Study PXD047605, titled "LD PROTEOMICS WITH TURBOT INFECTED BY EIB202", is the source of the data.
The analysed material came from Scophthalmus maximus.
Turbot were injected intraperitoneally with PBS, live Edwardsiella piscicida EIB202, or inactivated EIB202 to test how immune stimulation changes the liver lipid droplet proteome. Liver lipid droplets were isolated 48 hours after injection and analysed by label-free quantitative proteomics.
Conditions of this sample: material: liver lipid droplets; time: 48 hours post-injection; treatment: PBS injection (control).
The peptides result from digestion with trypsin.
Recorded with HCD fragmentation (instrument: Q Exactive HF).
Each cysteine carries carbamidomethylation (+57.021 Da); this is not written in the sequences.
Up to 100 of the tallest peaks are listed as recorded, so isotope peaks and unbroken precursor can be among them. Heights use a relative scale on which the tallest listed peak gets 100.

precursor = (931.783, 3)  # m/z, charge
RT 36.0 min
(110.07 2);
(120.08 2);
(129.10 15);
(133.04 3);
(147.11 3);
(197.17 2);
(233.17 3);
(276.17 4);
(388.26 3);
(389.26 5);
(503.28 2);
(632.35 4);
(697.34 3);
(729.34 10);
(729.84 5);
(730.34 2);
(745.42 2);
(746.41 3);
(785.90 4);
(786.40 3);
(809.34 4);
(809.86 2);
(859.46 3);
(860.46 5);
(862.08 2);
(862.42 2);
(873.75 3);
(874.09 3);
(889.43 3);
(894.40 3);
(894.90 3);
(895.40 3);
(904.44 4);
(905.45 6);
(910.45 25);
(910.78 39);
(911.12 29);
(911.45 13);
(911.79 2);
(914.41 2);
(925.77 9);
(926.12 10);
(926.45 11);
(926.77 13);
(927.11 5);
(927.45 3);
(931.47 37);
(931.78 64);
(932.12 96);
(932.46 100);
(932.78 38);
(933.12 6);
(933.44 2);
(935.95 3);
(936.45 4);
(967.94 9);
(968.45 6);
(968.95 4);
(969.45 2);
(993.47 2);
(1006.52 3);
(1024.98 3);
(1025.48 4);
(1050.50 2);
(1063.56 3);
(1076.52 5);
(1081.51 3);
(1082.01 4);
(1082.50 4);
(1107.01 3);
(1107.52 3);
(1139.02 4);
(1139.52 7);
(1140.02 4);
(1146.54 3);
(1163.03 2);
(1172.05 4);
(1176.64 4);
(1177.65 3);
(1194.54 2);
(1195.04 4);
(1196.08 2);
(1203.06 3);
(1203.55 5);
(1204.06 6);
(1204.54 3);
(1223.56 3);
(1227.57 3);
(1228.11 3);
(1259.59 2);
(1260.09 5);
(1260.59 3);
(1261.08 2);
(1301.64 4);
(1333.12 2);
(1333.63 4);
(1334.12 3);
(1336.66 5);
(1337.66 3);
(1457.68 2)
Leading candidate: KFIQDNIFGICPHM(+15.99)TDDNKDQLK (very high, 99%)
Theoretical neutral mass: 2792.3262 Da; Share of listed intensity explained: 80%; Cleavages seen: 17 of 22
What each peak is: y1 = 147.11 | y3 = 388.26 | y4 = 503.28 | y6 = 745.42 | y7 = 860.46 | y9 = 1076.52 | y10 = 1223.56 | y12 = 1457.68 | y12++ = 729.34 | y13++ = 809.34 | y15++ = 894.40 | y16++ = 967.94 | y18++ = 1081.51 | y19++ = 1139.02 | y20++ = 1203.06 | y21++ = 1259.59 | y22++ = 1333.12 | b2 = 276.17 | b3 = 389.26 | b5 = 632.35 | b7 = 859.46 | b8 = 1006.52 | b9 = 1063.56 | b10 = 1176.64 | b11 = 1336.66 | b13++ = 785.90 | b17++ = 1024.98 | y1-H2O = 129.10 | y12-CH4SO++ = 697.34 | y16-CH4SO++ = 935.95 | y19-CH4SO++ = 1107.01 | b20-H2O++ = 1194.54 | b20-NH3++ = 1195.04 | precursor-CH4SO+++ = 910.45 | precursor-H2O+++ = 925.77 | precursor+++ = 931.78 | imm H = 110.07 | imm F = 120.08 | imm C(cam) = 133.04 | y12++ M+1 = 729.84 | y12++ M+2 = 730.34 | b13++ M+1 = 786.40 | y15++ M+1 = 894.90 | y15++ M+2 = 895.40 | precursor-CH4SO+++ M+1 = 910.78 | precursor-CH4SO+++ M+2 = 911.12 | precursor-CH4SO+++ M+3 = 911.45 | precursor+++ M+1 = 932.12 | precursor+++ M+2 = 932.46 | precursor+++ M+3 = 932.78 | y16-CH4SO++ M+1 = 936.45 | y16++ M+1 = 968.45 | y16++ M+2 = 968.95 | y16++ M+3 = 969.45 | b17++ M+1 = 1025.48 | y18++ M+1 = 1082.01 | y19++ M+1 = 1139.52 | y19++ M+2 = 1140.02 | b10 M+1 = 1177.65 | y20++ M+1 = 1203.55 | y20++ M+2 = 1204.06 | y21++ M+1 = 1260.09 | y21++ M+2 = 1260.59 | y21++ M+3 = 1261.08 | y22++ M+1 = 1333.63 | b11 M+1 = 1337.66